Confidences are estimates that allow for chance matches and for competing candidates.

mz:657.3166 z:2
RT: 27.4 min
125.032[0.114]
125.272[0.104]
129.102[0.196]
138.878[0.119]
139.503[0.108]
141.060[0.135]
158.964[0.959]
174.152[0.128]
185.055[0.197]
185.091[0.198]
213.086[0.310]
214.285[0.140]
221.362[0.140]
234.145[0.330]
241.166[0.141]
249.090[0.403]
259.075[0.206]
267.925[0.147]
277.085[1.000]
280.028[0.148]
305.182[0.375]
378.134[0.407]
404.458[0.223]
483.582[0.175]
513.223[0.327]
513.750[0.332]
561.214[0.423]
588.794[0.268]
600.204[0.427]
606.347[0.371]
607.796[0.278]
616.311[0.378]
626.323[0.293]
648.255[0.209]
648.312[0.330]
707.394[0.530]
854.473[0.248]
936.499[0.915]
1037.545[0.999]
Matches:
1. M[+15.9949]ETTQTSTIASK, high, 99%
Mods: oxidation on M1 | Chemical formula: C52H92N14O23S | Intensity explained: 50% | Backbone bonds with an ion: 6 of 11 | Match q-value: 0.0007 | Observed mass: 1312.619 Da | Residues whose order the peaks leave open: M1-E2, T4-Q5, S7-I9, S11-K12
Ion assignments:
- b2, 277.085
- y10, 1037.545
- y9, 936.499
- y7, 707.394
- b3, 378.134
- a2, 249.090
- y3, 305.182
- y6, 606.347
- y2, 234.145
- precursor-H2O^2+, 648.312
- b2-CH4SO, 213.086
- b2-H2O, 259.075
- y1-H2O, 129.102

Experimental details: Cleaved with trypsin. Instrument of acquisition: Q Exactive HF.